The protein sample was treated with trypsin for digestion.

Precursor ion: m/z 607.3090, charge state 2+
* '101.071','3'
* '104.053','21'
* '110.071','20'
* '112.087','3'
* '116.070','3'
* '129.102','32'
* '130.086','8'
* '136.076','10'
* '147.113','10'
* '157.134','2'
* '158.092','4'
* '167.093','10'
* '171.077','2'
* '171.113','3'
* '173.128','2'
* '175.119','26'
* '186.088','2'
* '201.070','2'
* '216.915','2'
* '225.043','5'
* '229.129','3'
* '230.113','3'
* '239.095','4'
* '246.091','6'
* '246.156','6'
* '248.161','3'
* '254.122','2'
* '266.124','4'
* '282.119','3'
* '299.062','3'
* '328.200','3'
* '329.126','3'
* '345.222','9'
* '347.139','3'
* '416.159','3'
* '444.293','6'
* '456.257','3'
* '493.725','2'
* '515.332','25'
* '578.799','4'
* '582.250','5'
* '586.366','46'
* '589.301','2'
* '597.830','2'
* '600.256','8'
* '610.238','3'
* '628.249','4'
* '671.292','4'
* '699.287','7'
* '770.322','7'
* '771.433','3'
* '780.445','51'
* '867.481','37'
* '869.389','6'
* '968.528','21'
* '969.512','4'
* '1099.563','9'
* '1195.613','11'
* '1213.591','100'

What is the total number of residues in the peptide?
Its length is 12 residues.

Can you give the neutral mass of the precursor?
Evaluating 2 × (m/z − 1.00728) gives 1212.603 Da.

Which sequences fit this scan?
  GGMTSH[+57.0215]AAVVAR (prob. 90%)

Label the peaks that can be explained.
104.05	Imm-M
110.07	Imm-H
112.09	Imm-R-NH3
158.09	y1-NH3
171.11	int(AV)
175.12	y1
229.13	y2-NH3
246.09	b3
246.16	y2
254.12	int(SH[+57.0215]-CO)
266.12	int(H[+57.0215]A)
282.12	int(SH[+57.0215])
328.20	y3-NH3
329.13	b4-H2O
345.22	y3
347.14	b4
416.16	b5-H2O
444.29	y4
515.33	y5
578.80	y11++
586.37	y6
600.26	a6
610.24	b6-H2O
628.25	b6
671.29	a7
699.29	b7
770.32	b8
780.45	y7
867.48	y8
869.39	b9
968.53	y9
1099.56	y10